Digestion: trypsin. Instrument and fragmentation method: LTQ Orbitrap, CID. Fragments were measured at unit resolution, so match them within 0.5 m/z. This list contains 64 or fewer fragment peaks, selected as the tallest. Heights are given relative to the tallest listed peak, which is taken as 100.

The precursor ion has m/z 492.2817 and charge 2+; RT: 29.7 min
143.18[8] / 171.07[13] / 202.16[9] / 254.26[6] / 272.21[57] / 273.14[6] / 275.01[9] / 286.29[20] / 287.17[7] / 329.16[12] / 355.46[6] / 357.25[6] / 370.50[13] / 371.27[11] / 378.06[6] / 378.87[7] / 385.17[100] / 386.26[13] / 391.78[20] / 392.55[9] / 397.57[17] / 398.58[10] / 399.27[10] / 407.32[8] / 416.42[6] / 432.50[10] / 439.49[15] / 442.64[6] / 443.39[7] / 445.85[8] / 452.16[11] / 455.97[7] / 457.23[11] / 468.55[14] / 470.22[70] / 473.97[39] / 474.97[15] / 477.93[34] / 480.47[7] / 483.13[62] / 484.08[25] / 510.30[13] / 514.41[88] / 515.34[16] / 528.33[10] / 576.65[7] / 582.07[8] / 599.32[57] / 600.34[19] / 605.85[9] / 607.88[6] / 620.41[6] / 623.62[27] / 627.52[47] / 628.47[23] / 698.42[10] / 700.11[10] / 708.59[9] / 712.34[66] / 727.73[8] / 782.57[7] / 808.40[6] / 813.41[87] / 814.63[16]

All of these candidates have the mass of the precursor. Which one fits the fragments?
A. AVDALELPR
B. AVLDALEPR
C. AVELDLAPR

A - AVDALELPR.

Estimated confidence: 99%
Annotated peaks: a2 143.18; b2 171.07; y2-H2O 254.26; y2 272.21; b3 286.29; b4 357.25; y3 385.17; y3 isotope 386.26; y7 2+ 407.32; b5 470.22; p-H2O 2+ 483.13; y4 514.41; y4 isotope 515.34; b6 599.32; b6 isotope 600.34; y5 627.52; y5 isotope 628.47; y6 698.42; b7 712.34; y7 813.41